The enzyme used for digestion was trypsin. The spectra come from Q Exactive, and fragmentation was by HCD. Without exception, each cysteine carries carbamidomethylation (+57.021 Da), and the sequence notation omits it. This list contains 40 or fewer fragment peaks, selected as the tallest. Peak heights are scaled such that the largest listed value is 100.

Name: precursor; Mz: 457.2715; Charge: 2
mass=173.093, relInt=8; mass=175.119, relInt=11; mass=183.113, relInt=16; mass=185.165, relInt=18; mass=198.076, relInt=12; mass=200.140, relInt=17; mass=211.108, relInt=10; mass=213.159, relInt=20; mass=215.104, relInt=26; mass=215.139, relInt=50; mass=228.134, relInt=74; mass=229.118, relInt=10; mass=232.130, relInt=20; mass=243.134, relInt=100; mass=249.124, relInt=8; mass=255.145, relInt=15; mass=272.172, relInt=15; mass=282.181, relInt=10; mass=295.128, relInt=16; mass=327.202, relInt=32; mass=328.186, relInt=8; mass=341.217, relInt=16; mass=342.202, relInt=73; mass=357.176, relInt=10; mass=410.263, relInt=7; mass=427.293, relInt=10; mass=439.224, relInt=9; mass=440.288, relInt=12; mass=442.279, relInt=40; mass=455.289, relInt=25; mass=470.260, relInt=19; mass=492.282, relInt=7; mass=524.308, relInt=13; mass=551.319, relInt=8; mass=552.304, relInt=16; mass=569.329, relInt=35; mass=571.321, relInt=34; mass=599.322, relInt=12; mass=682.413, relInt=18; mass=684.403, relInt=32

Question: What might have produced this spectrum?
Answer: LEVLNLNV (99%)

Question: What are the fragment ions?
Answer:
* 185.165 = internal-VL-CO
* 200.140 = internal-LN-CO
* 211.108 = internal-EV-H2O
* 213.159 = internal-VL
* 215.104 = y2-NH3+
* 215.139 = a2+
* 228.134 = internal-LN
* 229.118 = internal-EV
* 232.130 = y2+
* 243.134 = b2+
* 327.202 = y3-H2O+
* 328.186 = y3-NH3+
* 341.217 = internal-LNL
* 342.202 = b3+
* 427.293 = a4+
* 440.288 = internal-VLNL
* 455.289 = b4+
* 551.319 = b5-H2O+
* 552.304 = b5-NH3+
* 569.329 = b5+
* 682.413 = b6+

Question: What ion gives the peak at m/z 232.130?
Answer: m/z 232.130 = y2+; the last 2 residues (NV), charge 1+.

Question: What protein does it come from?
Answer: 4Fe-4S Mo/W bis-MGD-type domain-containing protein (aq_116, O66518), residues 513 to 520.